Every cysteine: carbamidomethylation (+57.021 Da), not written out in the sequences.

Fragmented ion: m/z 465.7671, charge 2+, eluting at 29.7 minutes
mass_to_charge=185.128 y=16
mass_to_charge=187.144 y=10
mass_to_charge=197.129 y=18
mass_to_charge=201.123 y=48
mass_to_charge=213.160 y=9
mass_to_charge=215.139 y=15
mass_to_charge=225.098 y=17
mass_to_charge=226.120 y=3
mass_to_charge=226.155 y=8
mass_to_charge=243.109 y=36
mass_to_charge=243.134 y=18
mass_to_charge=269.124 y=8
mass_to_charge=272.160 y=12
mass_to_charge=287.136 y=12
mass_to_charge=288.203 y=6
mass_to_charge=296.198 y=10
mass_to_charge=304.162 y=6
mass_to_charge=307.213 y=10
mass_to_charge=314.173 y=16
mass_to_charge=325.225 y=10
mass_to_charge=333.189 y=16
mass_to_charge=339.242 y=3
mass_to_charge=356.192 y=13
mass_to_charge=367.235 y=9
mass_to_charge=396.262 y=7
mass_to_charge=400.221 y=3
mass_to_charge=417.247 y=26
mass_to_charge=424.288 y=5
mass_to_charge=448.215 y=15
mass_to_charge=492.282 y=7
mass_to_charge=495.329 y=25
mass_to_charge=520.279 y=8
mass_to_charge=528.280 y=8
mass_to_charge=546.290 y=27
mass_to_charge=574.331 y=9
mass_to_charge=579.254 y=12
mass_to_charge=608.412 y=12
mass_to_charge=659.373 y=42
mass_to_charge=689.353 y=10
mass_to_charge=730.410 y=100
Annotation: 304.162: y2 +ER, 417.247: y3 +I, 546.290: y4 +E, 659.373: y5 +L, 730.410: y6 +A, 201.123: b2 +SL, 272.160: b3 +A, 287.136: y2-NH3, 400.221: y3-NH3, 528.280: y4-H2O, 367.235: b4-H2O, 185.128: internal-LA, 215.139: internal-LE-CO, 243.134: internal-LE, 314.173: internal-ALE
Sequence: SLALEIER
Confidence: 0.99
Alternative assignments: nothing close
Formula: C40H71N11O14
Precursor error: +1.6 ppm
Explained intensity: 55%
Bonds covered: 5 of 7
Neutral mass: 929.520 Da
Another precursor seems to contribute: KYDIPVVMDSAR, 3+, precursor 465.24. Ions: 333.189: y3, 448.215: y4, 520.279: b4, 579.254: y5

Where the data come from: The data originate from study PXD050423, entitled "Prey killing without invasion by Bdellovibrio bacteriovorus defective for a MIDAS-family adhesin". The sample: organism: Escherichia coli prey with Bdellovibrio bacteriovorus predator; strain: B. bacteriovorus HD100 Δbd0875 on E. coli S17-1; material: empty bdelloplasts enriched by Percoll gradient; genotype: predator deletion of bd0875 (MIDAS adhesin). Proteins were subjected to digestion with trypsin. MS/MS on Q Exactive, fragmentation by HCD.